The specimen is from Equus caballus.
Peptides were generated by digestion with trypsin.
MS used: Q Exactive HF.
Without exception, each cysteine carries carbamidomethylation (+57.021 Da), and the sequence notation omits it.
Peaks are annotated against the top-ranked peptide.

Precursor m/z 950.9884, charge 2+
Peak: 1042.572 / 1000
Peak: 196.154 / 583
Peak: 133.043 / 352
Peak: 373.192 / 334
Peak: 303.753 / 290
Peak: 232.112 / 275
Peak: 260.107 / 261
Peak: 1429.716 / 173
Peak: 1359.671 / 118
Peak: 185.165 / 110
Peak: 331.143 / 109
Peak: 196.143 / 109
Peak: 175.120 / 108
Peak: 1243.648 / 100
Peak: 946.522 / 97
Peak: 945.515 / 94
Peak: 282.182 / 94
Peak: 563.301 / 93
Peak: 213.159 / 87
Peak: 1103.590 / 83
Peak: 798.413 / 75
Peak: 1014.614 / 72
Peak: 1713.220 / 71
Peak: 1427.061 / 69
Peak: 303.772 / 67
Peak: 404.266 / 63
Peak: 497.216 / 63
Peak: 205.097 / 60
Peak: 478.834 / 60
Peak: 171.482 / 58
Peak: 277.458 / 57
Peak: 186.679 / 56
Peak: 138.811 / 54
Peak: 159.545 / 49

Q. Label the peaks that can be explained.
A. 175.120 y1 +R, 563.301 y4 +TWT, 945.515 y8, 1042.572 y9 +P, 1243.648 y11 +SN, 1429.716 y13 +AD, 213.159 b2 +LV, 373.192 b3 +C, 185.165 a2, 331.143 int CVA, 133.043 imm. C(cam), 946.522 y8 M+1

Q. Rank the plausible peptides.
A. LVCVADSNPPATITWTR (near certain, 99%)

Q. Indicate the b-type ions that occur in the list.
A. b2 and b3.

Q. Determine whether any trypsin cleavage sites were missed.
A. No missed sites.